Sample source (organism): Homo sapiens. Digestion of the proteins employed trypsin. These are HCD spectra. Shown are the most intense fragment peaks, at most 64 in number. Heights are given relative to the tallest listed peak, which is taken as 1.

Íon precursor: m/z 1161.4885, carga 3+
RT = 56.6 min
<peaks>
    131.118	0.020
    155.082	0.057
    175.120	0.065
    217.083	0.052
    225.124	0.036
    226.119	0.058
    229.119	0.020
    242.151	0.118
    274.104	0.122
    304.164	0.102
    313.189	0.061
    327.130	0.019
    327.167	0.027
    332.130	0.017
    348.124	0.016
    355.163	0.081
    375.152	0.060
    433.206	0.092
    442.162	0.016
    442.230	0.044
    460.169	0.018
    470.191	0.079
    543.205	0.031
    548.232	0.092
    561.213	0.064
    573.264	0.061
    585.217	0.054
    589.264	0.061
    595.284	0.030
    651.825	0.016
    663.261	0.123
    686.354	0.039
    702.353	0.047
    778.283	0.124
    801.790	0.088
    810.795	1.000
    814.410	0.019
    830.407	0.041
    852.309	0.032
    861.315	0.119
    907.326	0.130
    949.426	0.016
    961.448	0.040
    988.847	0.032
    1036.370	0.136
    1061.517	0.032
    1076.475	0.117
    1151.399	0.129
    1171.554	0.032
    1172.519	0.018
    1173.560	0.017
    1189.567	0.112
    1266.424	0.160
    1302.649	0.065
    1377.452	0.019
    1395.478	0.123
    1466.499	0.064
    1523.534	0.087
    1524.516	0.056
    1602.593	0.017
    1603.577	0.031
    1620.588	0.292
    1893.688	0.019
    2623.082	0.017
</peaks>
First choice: LQAEM(ox)LQMDLIDATGDTPGAEDDEEDDDEER
Assignment confidence: fairly confident, 85%
Also possible: LQAEMLQM(ox)DLIDATGDTPGAEDDEEDDDEER - doubtful, 15%
Modifications: oxidation on M5
Molecular formula: C138H216N36O65S2
Intensity explained: 91%
Bond coverage: 26 of 30
Protein's organism: Homo sapiens
Neutral mass: 3481.444 Da
Annotated peaks (best match): y1 (175.120); y2 (304.164); y3 (433.206); y4 (548.232); y5 (663.261); y5^2+ (332.130); y6 (778.283); y7 (907.326); y8 (1036.370); y9 (1151.399); y10 (1266.424); y11 (1395.478); y12 (1466.499); y13 (1523.534); y14 (1620.588); y14^2+ (810.795); y15^2+ (861.315); y17 (1893.688); b2 (242.151); b3 (313.189); b4 (442.230); b5 (589.264); b6 (702.353); b7 (830.407); b8 (961.448); b9 (1076.475); b10 (1189.567); b11 (1302.649); y11-18 (1377.452); y14-18 (1602.593); y14-17 (1603.577); y14-18^2+ (801.790); y15-18^2+ (852.309); y18-18^2+ (988.847); b2-17 (225.124); b10-18 (1171.554); b10-17 (1172.519); internal PG (155.082); internal DT (217.083); internal PGA (226.119); internal DL (229.119); internal TGD (274.104); internal TPGA (327.167); internal AEM(ox) (348.124); internal PGAE (355.163); internal TGDT (375.152); internal PGAED (470.191); internal PGAEDD (585.217)